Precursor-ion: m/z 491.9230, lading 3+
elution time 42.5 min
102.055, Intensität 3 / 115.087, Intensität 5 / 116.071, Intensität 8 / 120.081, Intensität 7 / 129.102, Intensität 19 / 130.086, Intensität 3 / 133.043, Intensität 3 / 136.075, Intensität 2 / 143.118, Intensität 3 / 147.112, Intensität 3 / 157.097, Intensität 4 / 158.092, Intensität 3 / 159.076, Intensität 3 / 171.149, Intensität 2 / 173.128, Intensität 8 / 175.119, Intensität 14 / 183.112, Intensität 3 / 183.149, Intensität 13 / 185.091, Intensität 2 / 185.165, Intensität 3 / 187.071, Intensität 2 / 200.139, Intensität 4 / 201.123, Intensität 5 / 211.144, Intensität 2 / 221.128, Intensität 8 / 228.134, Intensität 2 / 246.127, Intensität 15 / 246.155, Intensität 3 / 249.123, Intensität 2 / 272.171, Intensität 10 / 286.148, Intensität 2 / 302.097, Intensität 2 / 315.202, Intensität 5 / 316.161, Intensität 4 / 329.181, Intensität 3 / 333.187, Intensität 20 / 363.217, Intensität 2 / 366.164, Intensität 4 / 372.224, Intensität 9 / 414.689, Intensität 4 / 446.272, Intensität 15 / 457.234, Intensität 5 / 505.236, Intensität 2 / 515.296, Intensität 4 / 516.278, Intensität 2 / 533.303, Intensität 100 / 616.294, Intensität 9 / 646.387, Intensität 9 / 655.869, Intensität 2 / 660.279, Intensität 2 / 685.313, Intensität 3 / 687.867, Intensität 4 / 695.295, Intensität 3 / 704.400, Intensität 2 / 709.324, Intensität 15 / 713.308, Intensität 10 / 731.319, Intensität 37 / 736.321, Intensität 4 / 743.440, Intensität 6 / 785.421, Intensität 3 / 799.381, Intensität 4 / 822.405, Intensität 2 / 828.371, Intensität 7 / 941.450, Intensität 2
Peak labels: y_5 at 533.30; b_7 at 731.32; y_3 at 333.19; y_4 at 446.27; y_1 at 175.12; internal PI-CO at 183.15; b_7-H2O at 713.31; b_6 at 616.29; y_7++ at 372.22; y_6 at 646.39; internal IS-CO at 173.13; b_8 at 828.37; y_7 at 743.44; internal IS at 201.12; b_2 at 200.14; b_7++ at 366.16; b_8++ at 414.69; y_3-NH3 at 316.16; y_5-H2O at 515.30; b_2-NH3 at 183.11; internal TG at 159.08; y_2 at 246.16; y_1-NH3 at 158.09; imm(E) at 102.06; b_3 at 329.18; internal GE at 187.07; b_9 at 941.45; internal PI at 211.14; internal GED at 302.10; y_5-NH3 at 516.28; y_7-H2O++ at 363.22
Leading candidate: AKETGEDPISLSAR
Confidence: firm
Chemical formula: C61H104N18O24; Calculated monoisotopic mass: 1472.7471 Da; Error: +0.1 ppm; Explained intensity: 66%; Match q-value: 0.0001; Residues the ladder does not order: A1-K2, T4-E6

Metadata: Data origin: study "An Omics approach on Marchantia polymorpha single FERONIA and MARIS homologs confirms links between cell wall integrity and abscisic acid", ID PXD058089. The sample comes from Marchantia polymorpha. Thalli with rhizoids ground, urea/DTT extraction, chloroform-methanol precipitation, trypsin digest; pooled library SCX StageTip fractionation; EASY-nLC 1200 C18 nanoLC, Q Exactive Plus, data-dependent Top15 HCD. Conditions of this sample: run type: fraction series; material: thallus with rhizoids; pooled conditions: Tak-1, Tak-2, Mpfer-1, Mpmri-1; extract: strong cation exchange fractionation; fraction: SCX fraction 7. The enzyme used for digestion was trypsin. Instrument: Q Exactive Plus (fragmentation by HCD).